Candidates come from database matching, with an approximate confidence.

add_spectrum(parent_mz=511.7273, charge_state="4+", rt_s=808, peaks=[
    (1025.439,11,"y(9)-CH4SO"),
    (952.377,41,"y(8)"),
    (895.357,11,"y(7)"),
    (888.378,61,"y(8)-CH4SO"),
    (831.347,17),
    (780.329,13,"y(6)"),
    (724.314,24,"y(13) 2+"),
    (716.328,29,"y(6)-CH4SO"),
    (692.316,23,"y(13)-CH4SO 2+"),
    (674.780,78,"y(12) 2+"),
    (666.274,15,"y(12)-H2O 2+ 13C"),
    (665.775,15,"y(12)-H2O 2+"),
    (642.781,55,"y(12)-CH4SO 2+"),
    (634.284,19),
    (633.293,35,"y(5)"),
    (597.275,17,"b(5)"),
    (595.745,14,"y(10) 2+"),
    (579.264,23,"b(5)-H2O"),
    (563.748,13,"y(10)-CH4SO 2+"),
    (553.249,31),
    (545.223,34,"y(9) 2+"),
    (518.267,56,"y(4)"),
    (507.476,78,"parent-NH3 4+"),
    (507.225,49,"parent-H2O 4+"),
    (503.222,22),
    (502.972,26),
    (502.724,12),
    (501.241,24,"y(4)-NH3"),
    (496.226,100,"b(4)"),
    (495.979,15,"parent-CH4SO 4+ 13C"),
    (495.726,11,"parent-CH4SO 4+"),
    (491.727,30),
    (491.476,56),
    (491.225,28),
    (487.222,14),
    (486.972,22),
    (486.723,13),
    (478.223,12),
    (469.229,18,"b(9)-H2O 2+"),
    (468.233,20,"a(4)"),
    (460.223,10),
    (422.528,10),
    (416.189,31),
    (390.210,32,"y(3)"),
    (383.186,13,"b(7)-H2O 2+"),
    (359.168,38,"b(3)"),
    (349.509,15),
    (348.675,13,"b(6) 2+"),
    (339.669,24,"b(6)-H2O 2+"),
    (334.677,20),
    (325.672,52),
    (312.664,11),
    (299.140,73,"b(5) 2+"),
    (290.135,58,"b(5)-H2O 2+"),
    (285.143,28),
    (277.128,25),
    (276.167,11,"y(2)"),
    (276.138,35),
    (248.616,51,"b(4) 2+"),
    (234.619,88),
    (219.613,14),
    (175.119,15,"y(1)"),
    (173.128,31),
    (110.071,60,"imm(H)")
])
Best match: SRDHTVSATHGDM[Oxidation]DQNTR (prob. 99%)
PTMs: oxidation on M13
Precursor error: -1.1 ppm
Matched intensity: 65%
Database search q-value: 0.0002
Stretches of unproven order: S1-D3, S7-A8

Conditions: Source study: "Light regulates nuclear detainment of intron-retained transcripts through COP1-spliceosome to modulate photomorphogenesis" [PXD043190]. Organism of origin: Arabidopsis thaliana. The sample: genotype: DCS3 overexpression (HA tag); treatment: immunoprecipitation bait DCS3 (HA tag). The peptides come from proteins digested with trypsin. Acquisition: HCD on Orbitrap Fusion.